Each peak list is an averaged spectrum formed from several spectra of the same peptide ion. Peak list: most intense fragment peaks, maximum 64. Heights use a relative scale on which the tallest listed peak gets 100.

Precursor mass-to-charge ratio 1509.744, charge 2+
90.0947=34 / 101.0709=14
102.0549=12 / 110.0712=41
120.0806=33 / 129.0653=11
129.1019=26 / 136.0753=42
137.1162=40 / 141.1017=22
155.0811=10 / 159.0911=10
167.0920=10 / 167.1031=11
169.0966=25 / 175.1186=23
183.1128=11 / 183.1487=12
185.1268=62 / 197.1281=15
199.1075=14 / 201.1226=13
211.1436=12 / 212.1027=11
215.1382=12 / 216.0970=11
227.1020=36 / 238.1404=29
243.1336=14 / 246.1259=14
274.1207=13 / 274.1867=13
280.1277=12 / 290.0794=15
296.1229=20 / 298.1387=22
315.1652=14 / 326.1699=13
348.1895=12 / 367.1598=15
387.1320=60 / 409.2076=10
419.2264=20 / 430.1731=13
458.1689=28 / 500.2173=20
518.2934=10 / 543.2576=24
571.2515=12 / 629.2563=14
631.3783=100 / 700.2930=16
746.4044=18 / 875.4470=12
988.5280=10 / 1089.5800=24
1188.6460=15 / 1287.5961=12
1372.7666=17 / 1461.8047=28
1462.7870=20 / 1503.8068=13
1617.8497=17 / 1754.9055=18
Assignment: APEC(cam)IEFANKHNM(cam)ALVTIEDLVAYR(cam)
Confidence: 50%
Peaks accounted for: 102.0549 = immonium E, 110.0712 = immonium H, 120.0806 = immonium F, 136.0753 = immonium Y, 141.1017 = a_2, 169.0966 = b_2, 280.1277 = b_3-H2O, 298.1387 = b_3, 430.1731 = a_4, 458.1689 = b_4, 543.2576 = a_5, 571.2515 = b_5, 700.2930 = b_6

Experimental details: Sample organism: Escherichia coli. For these spectra the fragmentation method was HCD.